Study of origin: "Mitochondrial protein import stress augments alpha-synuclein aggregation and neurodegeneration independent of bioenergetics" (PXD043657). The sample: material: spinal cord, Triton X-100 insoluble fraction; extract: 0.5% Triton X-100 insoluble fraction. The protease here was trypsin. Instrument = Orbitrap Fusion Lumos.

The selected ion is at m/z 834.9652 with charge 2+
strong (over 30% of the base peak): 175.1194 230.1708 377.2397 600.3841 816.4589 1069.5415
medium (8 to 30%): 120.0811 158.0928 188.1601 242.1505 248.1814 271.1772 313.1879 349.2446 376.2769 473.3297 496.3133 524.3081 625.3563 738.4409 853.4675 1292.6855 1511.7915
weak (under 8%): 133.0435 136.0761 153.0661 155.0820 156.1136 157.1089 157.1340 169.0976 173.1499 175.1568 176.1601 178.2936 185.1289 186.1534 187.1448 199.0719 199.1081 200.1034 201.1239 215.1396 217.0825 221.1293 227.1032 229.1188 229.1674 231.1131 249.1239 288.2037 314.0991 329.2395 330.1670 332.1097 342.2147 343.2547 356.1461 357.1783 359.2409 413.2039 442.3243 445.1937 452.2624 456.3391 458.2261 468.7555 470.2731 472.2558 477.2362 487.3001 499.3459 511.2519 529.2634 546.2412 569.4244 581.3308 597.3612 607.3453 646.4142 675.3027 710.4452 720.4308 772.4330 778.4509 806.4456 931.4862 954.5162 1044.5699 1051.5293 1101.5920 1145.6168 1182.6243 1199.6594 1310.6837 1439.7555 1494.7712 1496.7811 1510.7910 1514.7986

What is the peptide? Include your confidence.
- [+229.1629]-FFTLDTDLQALR	99%

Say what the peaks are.
y1+ 175.1194
y2+ 288.2037
y3+ 359.2409
y4+ 487.3001
y5+ 600.3841
y7+ 816.4589
y8+ 931.4862
y9+ 1044.5699
y10+ 1145.6168
y11+ 1292.6855
b1+ 377.2397
b2+ 524.3081
b3+ 625.3563
b4+ 738.4409
b5+ 853.4675
b6+ 954.5162
b7+ 1069.5415
b8+ 1182.6243
b9+ 1310.6837
y1-H2O+ 157.1089
y1-NH3+ 158.0928
y2-NH3+ 271.1772
y3-NH3+ 342.2147
y4-NH3+ 470.2731
b3-H2O+ 607.3453
b4-H2O+ 720.4308
b7-H2O+ 1051.5293
a1+ 349.2446
a2+ 496.3133
a3+ 597.3612
a4+ 710.4452
internal AL-CO 157.1340
internal AL 185.1289
internal TL-CO 187.1448
internal DT-H2O 199.0719
internal QA 200.1034
internal LD-CO 201.1239
internal TL 215.1396
internal DT 217.0825
internal FT-CO 221.1293
internal LD 229.1188
internal FT-H2O 231.1131
internal LQ 242.1505
internal FT 249.1239
internal LQA 313.1879
internal DTD-H2O 314.0991
internal TLD 330.1670
internal DTD 332.1097
internal DLQ 357.1783
internal LDTD 445.1937
internal TDLQ 458.2261
internal FTLD 477.2362
imm(F) 120.0811
tag ion 230.1708

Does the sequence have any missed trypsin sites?
None present.

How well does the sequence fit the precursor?
Calculated m/z: 834.9616; error: +4.4 ppm.

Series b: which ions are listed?
b1, b2, b3, b4, b5, b6, b7, b8 and b9.

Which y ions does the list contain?
y1, y2, y3, y4, y5, y7, y8, y9, y10 and y11.